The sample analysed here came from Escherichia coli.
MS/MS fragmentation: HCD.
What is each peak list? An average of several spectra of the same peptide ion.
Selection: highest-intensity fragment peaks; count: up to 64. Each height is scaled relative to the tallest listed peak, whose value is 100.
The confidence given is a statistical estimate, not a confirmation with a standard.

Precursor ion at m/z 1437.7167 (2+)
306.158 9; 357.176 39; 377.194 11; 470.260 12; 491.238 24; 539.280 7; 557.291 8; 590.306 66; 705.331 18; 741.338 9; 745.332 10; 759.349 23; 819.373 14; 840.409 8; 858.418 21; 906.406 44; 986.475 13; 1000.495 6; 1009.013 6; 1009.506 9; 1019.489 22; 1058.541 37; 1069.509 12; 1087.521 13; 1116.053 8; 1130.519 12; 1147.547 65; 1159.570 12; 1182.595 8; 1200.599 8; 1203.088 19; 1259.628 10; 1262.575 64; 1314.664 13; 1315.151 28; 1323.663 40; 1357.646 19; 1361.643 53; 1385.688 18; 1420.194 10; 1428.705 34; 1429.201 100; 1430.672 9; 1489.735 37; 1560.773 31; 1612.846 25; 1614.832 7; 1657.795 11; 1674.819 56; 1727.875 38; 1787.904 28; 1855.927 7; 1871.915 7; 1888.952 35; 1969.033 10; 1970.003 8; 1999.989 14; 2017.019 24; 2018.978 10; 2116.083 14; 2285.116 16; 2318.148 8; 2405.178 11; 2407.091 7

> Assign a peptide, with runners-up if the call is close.
IDQLSSDVQTLNAKVDQLSNDVNAMR (near certain)

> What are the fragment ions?
1429.201 = precursor-NH3²⁺; 590.306 = y5; 1147.547 = y10; 1262.575 = y11; 1674.819 = y15; 1361.643 = y12; 906.406 = y8; 1323.663 = y24²⁺; 357.176 = b3; 1727.875 = b16; 1058.541 = y19²⁺; 1489.735 = y13; 1888.952 = y17; 1428.705 = precursor-H2O²⁺; 1560.773 = y14; 1315.151 = y24-NH3²⁺; 1787.904 = y16; 1612.846 = b15; 2017.019 = y18; 491.238 = y4; 759.349 = b7; 1019.489 = y9; 858.418 = b8; 1203.088 = y22²⁺; 705.331 = y6; 1385.688 = b13; 2285.116 = b21; 819.373 = y7; 1999.989 = y18-NH3; 2116.083 = y19; 986.475 = b9; 1087.521 = b10; 1159.570 = y21²⁺; 1130.519 = y10-NH3; 1069.509 = b10-H2O; 470.260 = b4; 377.194 = y3; 1657.795 = y15-NH3; 2405.178 = y22; 1259.628 = y23²⁺; 1969.033 = b18; 1009.506 = y18²⁺ 13C; 741.338 = b7-H2O; 306.158 = y2; 1200.599 = b11; 1182.595 = b11-H2O; 557.291 = b5; 840.409 = b8-H2O; 1116.053 = y20²⁺; 2318.148 = y21; 539.280 = b5-H2O; 1855.927 = b17; 1871.915 = y17-NH3; 1009.013 = y18²⁺; 1000.495 = y18-NH3²⁺

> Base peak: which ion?
That peak, m/z 1429.201, is precursor-NH3²⁺: the whole peptide after loss of ammonia.

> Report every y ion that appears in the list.
y2, y3, y4, y5, y6, y7, y8, y9, y10, y11, y12, y13, y14, y15, y16, y17, y18, y19, y20, y21, y22, y23 and y24.